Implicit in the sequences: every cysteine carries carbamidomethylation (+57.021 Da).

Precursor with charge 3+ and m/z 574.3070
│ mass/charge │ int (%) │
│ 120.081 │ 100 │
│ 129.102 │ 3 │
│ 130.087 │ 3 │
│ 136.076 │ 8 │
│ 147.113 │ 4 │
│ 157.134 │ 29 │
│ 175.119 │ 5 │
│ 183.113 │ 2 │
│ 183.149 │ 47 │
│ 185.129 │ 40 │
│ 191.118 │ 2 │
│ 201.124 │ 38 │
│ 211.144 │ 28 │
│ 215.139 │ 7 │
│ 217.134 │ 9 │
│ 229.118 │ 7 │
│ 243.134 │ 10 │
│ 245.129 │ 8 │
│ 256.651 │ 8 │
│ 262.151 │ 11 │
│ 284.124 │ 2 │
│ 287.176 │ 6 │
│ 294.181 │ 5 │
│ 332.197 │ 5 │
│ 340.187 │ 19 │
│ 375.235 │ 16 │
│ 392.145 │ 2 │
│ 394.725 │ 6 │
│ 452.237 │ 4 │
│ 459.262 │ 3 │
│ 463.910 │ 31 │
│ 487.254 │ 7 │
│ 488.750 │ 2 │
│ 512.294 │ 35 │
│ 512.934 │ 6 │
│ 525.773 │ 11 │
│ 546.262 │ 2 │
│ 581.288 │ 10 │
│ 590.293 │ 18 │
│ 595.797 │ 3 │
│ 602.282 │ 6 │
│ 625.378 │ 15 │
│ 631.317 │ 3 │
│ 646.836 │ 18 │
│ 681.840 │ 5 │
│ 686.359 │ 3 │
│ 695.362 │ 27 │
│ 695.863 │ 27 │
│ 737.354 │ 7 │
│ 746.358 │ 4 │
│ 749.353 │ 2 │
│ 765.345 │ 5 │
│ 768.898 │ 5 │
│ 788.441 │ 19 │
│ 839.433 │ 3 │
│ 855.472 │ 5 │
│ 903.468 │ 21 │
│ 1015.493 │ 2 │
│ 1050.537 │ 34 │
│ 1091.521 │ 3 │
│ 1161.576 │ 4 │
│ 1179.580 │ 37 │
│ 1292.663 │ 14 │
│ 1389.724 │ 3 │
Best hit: LAFPLEFDYIHLSR
Posterior probability: 99%
Chemical formula: C83H121N19O21; Calculated monoisotopic mass: 1719.8984 Da; Matched intensity: 91%; Protein's organism: Cupriavidus necator
Peak identities: [(120.081, "immonium F"), (136.076, "immonium Y"), (157.134, "a2"), (175.119, "y1"), (183.113, "internal LS-H2O"), (183.149, "internal PL-CO"), (185.129, "b2"), (201.124, "internal LS"), (211.144, "internal PL"), (215.139, "internal LE-CO"), (217.134, "internal FP-CO"), (243.134, "internal LE"), (245.129, "internal FP"), (256.651, "y4++"), (262.151, "y2"), (332.197, "b3"), (340.187, "internal PLE"), (375.235, "y3"), (392.145, "internal EFD"), (394.725, "y6++"), (452.237, "y7++"), (463.910, "y11+++"), (487.254, "internal FPLE"), (512.294, "y4"), (512.934, "y12+++"), (525.773, "y8++"), (581.288, "y9-H2O++"), (590.293, "y9++"), (602.282, "internal PLEFD"), (625.378, "y5"), (646.836, "y10++"), (686.359, "y11-H2O++"), (695.362, "y11++"), (695.863, "y11++ M+1"), (765.345, "internal PLEFDY"), (768.898, "y12++"), (788.441, "y6"), (903.468, "y7"), (1050.537, "y8"), (1161.576, "y9-H2O"), (1179.580, "y9"), (1292.663, "y10"), (1389.724, "y11")]

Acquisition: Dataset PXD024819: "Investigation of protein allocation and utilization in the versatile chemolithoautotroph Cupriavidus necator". Biological source: Cupriavidus necator H16. Experimental condition: strain: H16 (DSM 428); genome: GCA_000009285.2; material: whole cells; setting: chemostat steady state; medium: minimal medium, ammonium limitation (fructose carbon source); dilution rate: 0.20 per hour. The enzyme used for digestion was trypsin. For these measurements the instrument was Q Exactive HF and fragmentation was done by HCD.